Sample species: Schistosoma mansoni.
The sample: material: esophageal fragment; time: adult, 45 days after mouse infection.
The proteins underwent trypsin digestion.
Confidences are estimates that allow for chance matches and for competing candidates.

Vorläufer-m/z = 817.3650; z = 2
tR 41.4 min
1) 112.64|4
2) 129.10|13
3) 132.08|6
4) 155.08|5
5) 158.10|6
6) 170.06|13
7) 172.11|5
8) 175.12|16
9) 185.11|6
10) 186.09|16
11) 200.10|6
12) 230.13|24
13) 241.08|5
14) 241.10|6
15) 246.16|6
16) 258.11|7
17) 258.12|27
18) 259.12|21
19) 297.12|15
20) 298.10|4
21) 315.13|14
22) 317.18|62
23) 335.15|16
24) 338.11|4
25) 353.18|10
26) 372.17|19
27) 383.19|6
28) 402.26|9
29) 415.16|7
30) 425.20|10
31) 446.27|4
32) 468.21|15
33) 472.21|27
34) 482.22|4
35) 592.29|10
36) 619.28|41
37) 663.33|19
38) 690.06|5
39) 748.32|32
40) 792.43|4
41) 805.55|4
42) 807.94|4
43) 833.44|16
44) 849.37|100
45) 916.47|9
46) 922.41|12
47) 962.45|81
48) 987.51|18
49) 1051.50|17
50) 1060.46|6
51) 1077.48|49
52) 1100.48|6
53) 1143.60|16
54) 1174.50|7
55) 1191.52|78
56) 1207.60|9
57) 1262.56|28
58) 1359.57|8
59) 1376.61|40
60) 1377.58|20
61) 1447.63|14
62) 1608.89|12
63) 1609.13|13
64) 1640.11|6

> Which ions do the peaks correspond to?
  175.12 y1 +R
  335.15 y2 +C[+57.0215]
  472.21 y3 +H
  619.28 y4 +F
  748.32 y5 +E
  849.37 y6 +T
  962.45 y7 +I
  1077.48 y8 +D
  1191.52 y9 +N
  1262.56 y10 +A
  1376.61 y11 +N
  258.12 b2 +WA
  372.17 b3 +N
  1060.46 y8-NH3
  1174.50 y9-NH3
  1359.57 y11-NH3
  425.20 b4-H2O
  230.13 a2
  186.09 int. AN
  415.16 int. NAND

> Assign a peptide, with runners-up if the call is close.
WANANDITEFHC[+57.0215]R
Match probability: 99%
Probably mixed in: QADIGVAM[+15.9949]GIAGSDVSK (2+, m/z 817.91): b2 200.10, b3 315.13, y6 592.29, y7 663.33, y9 833.44, y13 1207.60